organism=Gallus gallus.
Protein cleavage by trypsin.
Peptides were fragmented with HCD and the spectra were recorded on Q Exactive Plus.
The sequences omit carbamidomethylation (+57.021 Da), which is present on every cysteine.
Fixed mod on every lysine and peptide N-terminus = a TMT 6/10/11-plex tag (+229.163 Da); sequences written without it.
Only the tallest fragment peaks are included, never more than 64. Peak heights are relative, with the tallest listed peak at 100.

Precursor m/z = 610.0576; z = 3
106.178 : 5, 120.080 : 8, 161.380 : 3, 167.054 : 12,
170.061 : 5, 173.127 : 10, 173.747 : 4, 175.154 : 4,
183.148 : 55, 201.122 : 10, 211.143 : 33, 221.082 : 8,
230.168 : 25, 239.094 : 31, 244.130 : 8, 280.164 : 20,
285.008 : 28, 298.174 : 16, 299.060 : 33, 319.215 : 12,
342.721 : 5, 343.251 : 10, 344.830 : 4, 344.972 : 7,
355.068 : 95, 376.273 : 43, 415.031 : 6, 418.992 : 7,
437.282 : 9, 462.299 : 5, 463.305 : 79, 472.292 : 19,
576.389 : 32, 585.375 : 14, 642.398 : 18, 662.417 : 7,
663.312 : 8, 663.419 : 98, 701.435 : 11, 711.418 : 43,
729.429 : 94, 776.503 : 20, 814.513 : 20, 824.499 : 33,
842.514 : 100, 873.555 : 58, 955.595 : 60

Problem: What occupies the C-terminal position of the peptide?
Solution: That is lysine (K).

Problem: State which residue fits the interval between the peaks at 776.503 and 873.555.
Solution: A difference of 97.052 is observed; it matches proline (P), residue mass 97.053.

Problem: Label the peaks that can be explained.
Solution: y1+ +K (376.27) | y2+ +S (463.31) | y3+ +L (576.39) | y4+ +S (663.42) | y5+ +L (776.50) | y6+ +P (873.56) | y6++ (437.28) | b1+ +L (343.25) | b2+ +E (472.29) | b3+ +L (585.38) | b4+ +G (642.40) | b5+ +S (729.43) | b6+ +L (842.51) | b7+ +L (955.60) | b5-H2O+ (711.42) | b6-H2O+ (824.50) | a5+ (701.44) | a6+ (814.51) | internal-SL-CO (173.13) | internal-LP-CO (183.15) | internal-SL (201.12) | internal-LP (211.14) | internal-PLS-H2O (280.16) | internal-PLS (298.17) | whole tag (230.17)

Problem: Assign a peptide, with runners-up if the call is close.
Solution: LELGSLLPLSLSK
Confidence in the match: 99%